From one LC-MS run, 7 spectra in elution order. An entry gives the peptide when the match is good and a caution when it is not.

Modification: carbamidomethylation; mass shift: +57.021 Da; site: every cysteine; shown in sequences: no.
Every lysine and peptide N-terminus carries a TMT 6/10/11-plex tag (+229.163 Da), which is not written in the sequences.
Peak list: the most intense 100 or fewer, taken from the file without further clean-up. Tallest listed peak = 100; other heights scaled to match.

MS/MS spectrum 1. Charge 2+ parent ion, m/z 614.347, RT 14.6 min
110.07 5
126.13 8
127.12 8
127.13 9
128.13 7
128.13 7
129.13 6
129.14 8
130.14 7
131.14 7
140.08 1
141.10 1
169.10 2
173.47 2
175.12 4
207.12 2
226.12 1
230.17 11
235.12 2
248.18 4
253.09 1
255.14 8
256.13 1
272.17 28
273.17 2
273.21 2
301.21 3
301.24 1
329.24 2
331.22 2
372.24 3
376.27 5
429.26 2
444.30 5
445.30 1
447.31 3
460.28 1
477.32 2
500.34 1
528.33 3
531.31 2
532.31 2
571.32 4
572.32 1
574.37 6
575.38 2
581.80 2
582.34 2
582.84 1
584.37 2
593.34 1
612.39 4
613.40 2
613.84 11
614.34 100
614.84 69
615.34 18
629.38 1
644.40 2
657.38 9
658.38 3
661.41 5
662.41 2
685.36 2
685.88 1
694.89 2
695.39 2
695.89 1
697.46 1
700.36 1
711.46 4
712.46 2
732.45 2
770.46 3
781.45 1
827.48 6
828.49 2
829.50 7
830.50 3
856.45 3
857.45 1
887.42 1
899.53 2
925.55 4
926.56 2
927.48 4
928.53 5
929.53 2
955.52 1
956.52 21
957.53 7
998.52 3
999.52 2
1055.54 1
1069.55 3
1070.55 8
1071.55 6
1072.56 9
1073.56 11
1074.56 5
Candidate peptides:
1. AAGVELGEPR, very high
Formula: C50[13C]4H91N14[15N]O17
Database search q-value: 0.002
Peak annotations: 126.13 reporter ion; 127.12 reporter ion; 127.13 reporter ion; 128.13 reporter ion; 128.13 reporter ion; 129.13 reporter ion; 129.14 reporter ion; 130.14 reporter ion; 131.14 reporter ion; 175.12 y1; 230.17 cleaved tag; 255.14 y2-NH3; 272.17 y2; 273.17 y2 isotope; 273.21 a1; 301.21 b1; 372.24 b2; 429.26 b3; 500.34 a4; 528.33 b4; 571.32 y5; 572.32 y5 isotope; 614.34 precursor 2+; 614.84 precursor 2+ isotope; 629.38 a5; 657.38 b5; 658.38 b5 isotope; 700.36 y6; 770.46 b6; 827.48 b7; 828.49 b7 isotope; 856.45 y8; 857.45 y8 isotope; 927.48 y9; 928.53 a8; 929.53 a8 isotope; 956.52 b8; 957.53 b8 isotope

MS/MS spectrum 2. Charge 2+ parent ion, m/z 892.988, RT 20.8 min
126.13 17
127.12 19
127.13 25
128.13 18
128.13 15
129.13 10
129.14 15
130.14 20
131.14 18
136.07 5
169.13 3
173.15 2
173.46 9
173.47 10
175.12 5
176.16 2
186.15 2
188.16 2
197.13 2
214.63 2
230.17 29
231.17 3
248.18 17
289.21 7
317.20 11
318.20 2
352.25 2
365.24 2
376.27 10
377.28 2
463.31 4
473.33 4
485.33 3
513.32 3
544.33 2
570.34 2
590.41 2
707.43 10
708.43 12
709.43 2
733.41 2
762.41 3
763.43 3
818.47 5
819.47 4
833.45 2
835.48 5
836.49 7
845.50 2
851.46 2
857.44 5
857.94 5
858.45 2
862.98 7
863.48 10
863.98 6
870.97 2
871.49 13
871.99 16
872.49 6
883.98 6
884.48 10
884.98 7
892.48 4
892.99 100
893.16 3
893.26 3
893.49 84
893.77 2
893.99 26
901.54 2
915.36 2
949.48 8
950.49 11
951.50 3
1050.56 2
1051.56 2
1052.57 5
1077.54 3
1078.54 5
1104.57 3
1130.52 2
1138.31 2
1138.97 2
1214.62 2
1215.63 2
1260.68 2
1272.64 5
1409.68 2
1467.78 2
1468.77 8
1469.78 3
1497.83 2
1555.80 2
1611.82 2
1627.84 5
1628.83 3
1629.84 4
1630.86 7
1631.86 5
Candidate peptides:
1. SPVGYTDQPFSK via the M+1 peak, very high
Formula: C76[13C]8H128N16[15N]2O24
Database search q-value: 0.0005
Peak annotations: 126.13 reporter ion; 127.12 reporter ion; 127.13 reporter ion; 128.13 reporter ion; 128.13 reporter ion; 129.13 reporter ion; 129.14 reporter ion; 130.14 reporter ion; 131.14 reporter ion; 136.07 immonium Y; 230.17 cleaved tag; 231.17 cleaved tag isotope; 289.21 a1; 317.20 b1; 318.20 b1 isotope; 376.27 y1; 377.28 y1 isotope; 463.31 y2; 485.33 a3; 513.32 b3; 570.34 b4; 707.43 y4; 708.43 y4 isotope; 709.43 y4 2nd isotope; 733.41 b5; 818.47 y5-NH3; 819.47 y5-NH3 isotope; 835.48 y5; 836.49 y5 isotope; 892.48 precursor 2+; 892.99 precursor 2+ isotope; 893.49 precursor 2+ 2nd isotope; 893.99 precursor 2+ 3rd isotope; 949.48 b7; 950.49 b7 isotope; 951.50 b7 2nd isotope; 1051.56 y7; 1052.57 y7 isotope; 1077.54 b8; 1078.54 b8 isotope; 1214.62 y8; 1215.63 y8 isotope; 1467.78 y11

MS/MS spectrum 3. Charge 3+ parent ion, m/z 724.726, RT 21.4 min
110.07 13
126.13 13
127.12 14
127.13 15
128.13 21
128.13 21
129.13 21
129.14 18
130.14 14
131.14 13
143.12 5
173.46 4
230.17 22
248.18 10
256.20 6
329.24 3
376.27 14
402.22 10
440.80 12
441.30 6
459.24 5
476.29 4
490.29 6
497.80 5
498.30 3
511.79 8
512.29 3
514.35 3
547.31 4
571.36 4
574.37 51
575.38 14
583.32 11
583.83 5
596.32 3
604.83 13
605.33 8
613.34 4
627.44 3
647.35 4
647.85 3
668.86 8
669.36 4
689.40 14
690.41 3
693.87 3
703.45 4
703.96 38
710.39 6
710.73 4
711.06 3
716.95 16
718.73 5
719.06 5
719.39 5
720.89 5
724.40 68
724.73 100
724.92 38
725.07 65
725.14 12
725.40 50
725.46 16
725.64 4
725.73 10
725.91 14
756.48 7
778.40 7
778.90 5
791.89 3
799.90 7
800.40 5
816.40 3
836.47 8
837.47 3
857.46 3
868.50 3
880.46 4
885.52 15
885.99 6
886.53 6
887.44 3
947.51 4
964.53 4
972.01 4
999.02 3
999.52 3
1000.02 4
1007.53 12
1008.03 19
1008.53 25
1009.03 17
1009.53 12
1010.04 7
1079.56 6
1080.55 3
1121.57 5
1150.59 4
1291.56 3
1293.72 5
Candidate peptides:
1. GDGPPYATMGDFKK via the M+1 peak, moderate
Peak annotations: 126.13 reporter ion; 127.12 reporter ion; 127.13 reporter ion; 128.13 reporter ion; 128.13 reporter ion; 129.13 reporter ion; 129.14 reporter ion; 130.14 reporter ion; 131.14 reporter ion; 230.17 cleaved tag; 376.27 y1; 402.22 b2; 440.80 y3 2+; 441.30 y3 2+ isotope; 459.24 b3; 718.73 precursor-NH3 3+; 719.06 precursor-NH3 3+ isotope; 719.39 precursor-NH3 3+ 2nd isotope; 816.40 b6; 887.44 b7

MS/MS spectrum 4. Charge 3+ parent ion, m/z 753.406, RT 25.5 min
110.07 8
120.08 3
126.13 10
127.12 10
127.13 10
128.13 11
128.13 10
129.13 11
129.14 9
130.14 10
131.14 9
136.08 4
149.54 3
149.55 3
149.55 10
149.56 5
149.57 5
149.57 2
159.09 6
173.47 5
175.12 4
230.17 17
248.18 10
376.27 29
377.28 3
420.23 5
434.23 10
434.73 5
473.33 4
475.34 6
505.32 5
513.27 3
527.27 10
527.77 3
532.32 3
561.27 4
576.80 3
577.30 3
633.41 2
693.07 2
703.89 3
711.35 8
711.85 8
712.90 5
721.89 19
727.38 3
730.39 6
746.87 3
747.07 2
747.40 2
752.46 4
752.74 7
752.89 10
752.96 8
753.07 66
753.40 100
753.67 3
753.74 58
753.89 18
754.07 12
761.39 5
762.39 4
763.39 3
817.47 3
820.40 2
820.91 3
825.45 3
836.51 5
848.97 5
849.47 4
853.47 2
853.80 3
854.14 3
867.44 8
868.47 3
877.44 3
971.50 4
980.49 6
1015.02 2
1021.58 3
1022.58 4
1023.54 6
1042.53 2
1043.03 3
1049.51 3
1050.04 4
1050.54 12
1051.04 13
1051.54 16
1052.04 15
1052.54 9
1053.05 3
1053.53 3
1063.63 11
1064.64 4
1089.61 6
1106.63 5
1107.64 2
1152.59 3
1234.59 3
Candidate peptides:
1. SEDAKEGMDAFLEK via the M+1 peak, very high
Formula: C90[13C]12H164N19[15N]3O32S
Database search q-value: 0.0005
Peak annotations: 120.08 immonium F; 126.13 reporter ion; 127.12 reporter ion; 127.13 reporter ion; 128.13 reporter ion; 128.13 reporter ion; 129.13 reporter ion; 129.14 reporter ion; 130.14 reporter ion; 131.14 reporter ion; 230.17 cleaved tag; 376.27 y1; 377.28 y1 isotope; 505.32 y2; 561.27 b3; 711.35 b9 2+; 711.85 b9 2+ isotope; 746.87 b10 2+; 747.07 precursor-H2O 3+; 747.40 precursor-H2O 3+ isotope; 753.07 precursor 3+; 753.40 precursor 3+ isotope; 753.74 precursor 3+ 2nd isotope; 754.07 precursor 3+ 3rd isotope; 820.40 b11 2+; 820.91 b11 2+ isotope; 836.51 y5; 848.97 y11 2+; 849.47 y11 2+ isotope

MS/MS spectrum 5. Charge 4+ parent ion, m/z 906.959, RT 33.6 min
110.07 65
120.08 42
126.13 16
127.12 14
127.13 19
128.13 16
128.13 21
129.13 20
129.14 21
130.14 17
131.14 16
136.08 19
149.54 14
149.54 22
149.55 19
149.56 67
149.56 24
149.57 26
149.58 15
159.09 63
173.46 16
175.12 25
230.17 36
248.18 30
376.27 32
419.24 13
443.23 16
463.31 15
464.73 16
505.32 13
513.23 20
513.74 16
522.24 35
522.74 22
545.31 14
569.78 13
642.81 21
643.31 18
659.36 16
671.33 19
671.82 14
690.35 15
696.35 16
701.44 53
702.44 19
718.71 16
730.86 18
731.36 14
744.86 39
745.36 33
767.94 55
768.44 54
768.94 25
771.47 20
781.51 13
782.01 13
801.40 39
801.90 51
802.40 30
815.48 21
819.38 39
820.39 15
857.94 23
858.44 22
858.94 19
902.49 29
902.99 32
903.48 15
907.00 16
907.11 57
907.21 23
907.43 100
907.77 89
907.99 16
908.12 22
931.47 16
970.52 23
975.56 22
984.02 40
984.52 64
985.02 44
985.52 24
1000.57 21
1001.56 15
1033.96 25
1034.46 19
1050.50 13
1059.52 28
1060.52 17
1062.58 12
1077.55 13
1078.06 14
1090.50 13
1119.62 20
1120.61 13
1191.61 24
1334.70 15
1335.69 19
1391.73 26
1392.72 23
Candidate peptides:
1. VTDNCHSLQGFLIFHSFGGGTGSGFGALLLER via the M+1 peak, very high
Formula: C160[13C]4H248N43[15N]O47S
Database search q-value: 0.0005
Peak annotations: 110.07 immonium H; 120.08 immonium F; 126.13 reporter ion; 127.12 reporter ion; 127.13 reporter ion; 128.13 reporter ion; 128.13 reporter ion; 129.13 reporter ion; 129.14 reporter ion; 130.14 reporter ion; 131.14 reporter ion; 175.12 y1; 230.17 cleaved tag; 513.23 b7-H2O 2+; 513.74 b7-H2O 2+ isotope; 522.24 b7 2+; 522.74 b7 2+ isotope; 545.31 b3; 569.78 b8-H2O 2+; 642.81 b9 2+; 643.31 b9 2+ isotope; 659.36 b4; 671.33 b10 2+; 671.82 b10 2+ isotope; 744.86 b11 2+; 745.36 b11 2+ isotope; 771.47 y7; 801.40 b12 2+; 801.90 b12 2+ isotope; 802.40 b12 2+ 2nd isotope; 819.38 b5; 820.39 b5 isotope; 857.94 b13 2+; 858.44 b13 2+ isotope; 858.94 b13 2+ 2nd isotope; 931.47 b14 2+; 975.56 y9; 1062.58 y10; 1119.62 y11; 1334.70 y14; 1391.73 y15; 1392.72 y15 isotope

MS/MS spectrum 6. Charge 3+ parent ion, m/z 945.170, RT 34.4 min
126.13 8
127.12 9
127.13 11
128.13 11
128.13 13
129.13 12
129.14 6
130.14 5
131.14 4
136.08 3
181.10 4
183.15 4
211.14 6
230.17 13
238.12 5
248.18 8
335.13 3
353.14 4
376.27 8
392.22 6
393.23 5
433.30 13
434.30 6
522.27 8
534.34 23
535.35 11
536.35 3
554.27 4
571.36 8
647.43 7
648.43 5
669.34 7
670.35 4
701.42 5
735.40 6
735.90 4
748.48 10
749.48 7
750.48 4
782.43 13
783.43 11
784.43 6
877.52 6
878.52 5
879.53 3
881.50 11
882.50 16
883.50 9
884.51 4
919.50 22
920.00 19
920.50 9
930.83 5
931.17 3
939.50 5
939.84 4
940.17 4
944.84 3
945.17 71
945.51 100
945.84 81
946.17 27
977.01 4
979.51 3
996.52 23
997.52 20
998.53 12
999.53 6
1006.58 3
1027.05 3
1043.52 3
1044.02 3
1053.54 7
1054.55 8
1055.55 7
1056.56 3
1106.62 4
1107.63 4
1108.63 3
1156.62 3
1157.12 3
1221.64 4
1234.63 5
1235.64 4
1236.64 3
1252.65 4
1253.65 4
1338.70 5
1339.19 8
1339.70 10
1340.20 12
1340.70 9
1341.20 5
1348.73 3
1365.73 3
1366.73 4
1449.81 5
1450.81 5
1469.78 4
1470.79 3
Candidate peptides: unknown

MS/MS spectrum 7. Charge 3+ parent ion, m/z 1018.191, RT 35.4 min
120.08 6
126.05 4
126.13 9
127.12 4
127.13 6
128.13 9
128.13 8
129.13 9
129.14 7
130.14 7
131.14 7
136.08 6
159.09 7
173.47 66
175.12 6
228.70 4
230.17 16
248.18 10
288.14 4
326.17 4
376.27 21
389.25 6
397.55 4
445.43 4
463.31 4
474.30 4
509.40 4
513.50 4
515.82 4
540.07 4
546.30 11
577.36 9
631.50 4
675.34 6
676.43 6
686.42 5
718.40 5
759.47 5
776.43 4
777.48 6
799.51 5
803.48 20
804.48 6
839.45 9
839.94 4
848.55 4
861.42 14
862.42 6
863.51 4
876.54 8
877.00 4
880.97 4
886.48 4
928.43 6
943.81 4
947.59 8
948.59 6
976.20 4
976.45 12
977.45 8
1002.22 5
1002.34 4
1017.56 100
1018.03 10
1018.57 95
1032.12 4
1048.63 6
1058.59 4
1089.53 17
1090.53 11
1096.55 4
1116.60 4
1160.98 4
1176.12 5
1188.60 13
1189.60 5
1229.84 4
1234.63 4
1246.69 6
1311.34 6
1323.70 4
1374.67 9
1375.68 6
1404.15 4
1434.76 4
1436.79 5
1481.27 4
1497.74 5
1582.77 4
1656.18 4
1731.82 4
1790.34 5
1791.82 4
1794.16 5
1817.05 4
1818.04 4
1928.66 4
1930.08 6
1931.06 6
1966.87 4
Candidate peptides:
1. PHLVTVATCNLNQWVLDWEGNLSR via the M+1 peak, very high
Formula: C133[13C]4H212N37[15N]O39S
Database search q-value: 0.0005
Peak annotations: 126.13 reporter ion; 127.12 reporter ion; 127.13 reporter ion; 128.13 reporter ion; 128.13 reporter ion; 129.13 reporter ion; 129.14 reporter ion; 130.14 reporter ion; 131.14 reporter ion; 159.09 immonium W; 175.12 y1; 230.17 cleaved tag; 389.25 b5 2+; 474.30 b7 2+; 515.82 b8-H2O 2+; 546.30 y5; 577.36 b3; 675.34 y6; 676.43 b4; 718.40 b11 2+; 759.47 b5-H2O; 777.48 b5; 839.45 b13 2+; 839.94 b13 2+ isotope; 848.55 a6; 861.42 y7; 862.42 y7 isotope; 876.54 b6; 947.59 b7; 948.59 b7 isotope; 976.45 y8; 977.45 y8 isotope; 1048.63 b8; 1089.53 y9; 1090.53 y9 isotope; 1188.60 y10; 1189.60 y10 isotope; 1374.67 y11; 1375.68 y11 isotope

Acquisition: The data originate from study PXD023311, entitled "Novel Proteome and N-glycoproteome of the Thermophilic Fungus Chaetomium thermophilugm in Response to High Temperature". Sample source (organism): Thermochaetoides thermophila. Digested with trypsin. Fragmentation was carried out by HCD, with Q Exactive Plus as the instrument.